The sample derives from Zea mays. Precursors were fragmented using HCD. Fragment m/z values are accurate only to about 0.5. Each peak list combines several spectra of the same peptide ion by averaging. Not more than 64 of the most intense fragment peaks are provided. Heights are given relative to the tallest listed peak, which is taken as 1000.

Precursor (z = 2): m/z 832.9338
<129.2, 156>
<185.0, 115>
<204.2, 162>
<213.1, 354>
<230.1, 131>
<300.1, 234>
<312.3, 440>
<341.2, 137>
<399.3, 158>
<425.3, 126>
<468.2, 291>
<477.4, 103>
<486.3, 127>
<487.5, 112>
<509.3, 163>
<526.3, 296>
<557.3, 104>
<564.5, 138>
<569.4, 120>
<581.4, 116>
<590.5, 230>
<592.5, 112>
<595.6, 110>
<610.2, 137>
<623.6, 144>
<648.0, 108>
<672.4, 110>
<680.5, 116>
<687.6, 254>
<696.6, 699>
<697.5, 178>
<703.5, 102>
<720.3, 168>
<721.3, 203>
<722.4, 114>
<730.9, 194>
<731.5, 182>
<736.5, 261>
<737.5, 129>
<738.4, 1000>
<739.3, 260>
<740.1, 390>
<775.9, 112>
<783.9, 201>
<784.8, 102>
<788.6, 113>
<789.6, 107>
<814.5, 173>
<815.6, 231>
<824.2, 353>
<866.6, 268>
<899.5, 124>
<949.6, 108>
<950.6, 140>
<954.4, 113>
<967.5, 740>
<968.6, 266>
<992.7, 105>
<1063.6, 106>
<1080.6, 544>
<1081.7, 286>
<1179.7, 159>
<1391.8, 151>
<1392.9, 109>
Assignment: VSSPDVITKPDANHGK - confident
Modifications: none; Intensity explained: 56%; Cleavages seen: 11 of 15; Order not fixed by the main ion series: V1-S2, P10-D11, A12-N13, G15-K16
Peak assignments: 204.2 (y2), 341.2 (y3), 526.3 (y5), 738.4 (y7), 866.6 (y8), 967.5 (y9), 1080.6 (y10), 1179.7 (y11), 590.5 (y11 2+), 648.0 (y12 2+), 1391.8 (y13), 696.6 (y13 2+), 740.1 (y14 2+), 486.3 (b5), 129.2 (y1-H2O), 509.3 (y5-NH3), 949.6 (y9-H2O), 1063.6 (y10-NH3), 468.2 (b5-H2O), 680.5 (b7-H2O), 557.3 (a6), 899.5 (a9), 824.2 (parent-H2O 2+), 739.3 (y7 isotope), 968.6 (y9 isotope), 1081.7 (y10 isotope), 1392.9 (y13 isotope)